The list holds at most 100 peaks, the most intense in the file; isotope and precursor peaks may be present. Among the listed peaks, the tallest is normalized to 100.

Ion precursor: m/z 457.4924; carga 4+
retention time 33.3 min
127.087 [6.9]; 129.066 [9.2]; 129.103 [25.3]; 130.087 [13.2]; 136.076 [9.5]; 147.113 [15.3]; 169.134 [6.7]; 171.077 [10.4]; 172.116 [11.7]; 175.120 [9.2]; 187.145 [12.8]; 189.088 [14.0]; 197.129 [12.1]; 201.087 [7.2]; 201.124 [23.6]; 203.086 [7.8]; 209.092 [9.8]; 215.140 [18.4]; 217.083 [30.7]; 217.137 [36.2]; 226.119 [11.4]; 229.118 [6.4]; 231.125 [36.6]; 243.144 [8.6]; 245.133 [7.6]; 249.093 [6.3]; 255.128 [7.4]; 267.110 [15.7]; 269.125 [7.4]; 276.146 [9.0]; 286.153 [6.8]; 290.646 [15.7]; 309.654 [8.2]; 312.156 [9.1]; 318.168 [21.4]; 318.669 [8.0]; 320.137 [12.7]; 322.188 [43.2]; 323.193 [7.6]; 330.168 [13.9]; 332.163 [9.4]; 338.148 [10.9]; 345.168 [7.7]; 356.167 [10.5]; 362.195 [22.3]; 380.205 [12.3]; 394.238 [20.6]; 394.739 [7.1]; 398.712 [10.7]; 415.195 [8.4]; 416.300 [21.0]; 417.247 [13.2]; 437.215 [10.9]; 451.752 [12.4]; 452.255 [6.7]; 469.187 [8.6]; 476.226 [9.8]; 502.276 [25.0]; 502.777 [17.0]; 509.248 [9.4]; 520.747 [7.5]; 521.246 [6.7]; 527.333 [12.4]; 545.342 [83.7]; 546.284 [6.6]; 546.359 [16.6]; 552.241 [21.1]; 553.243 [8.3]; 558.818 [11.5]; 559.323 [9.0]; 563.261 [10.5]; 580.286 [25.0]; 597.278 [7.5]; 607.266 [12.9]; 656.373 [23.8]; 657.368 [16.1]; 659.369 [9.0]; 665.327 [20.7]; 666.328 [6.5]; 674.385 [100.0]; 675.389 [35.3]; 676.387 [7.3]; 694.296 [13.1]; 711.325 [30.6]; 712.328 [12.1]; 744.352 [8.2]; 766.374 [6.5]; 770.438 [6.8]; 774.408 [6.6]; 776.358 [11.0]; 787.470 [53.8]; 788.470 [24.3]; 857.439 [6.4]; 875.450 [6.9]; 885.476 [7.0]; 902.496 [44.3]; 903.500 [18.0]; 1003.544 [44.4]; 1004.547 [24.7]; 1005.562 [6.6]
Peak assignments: 175.120 = y1+ +R, 875.450 = y7+, 1003.544 = y8+ +K, 502.276 = y8++, 558.818 = y9++ +L, 857.439 = y7-H2O+, 136.076 = immonium Y, 502.777 = y8++ M+1, 559.323 = y9++ M+1, 1004.547 = y8+ M+1
Peptide: EFIYASLKFSESLHR (fairly confident, 85%)
Chemical formula: C85H127N21O24
Monoisotopic mass: 1825.9363 Da
Bond coverage: 4 of 14
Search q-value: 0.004
Species: Homo sapiens
Neutral mass: 1825.940 Da
Order not shown by the fragments: E1-S6, F9-H14

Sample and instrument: Origin (species): Homo sapiens. Sample conditions: material: primary hepatic stellate cells; treatment: recombinant His-tagged TSG-6; time: 2 h; extract: anti-His tag co-immunoprecipitation. Protease used: trypsin. Run on Orbitrap Fusion, fragmented with HCD.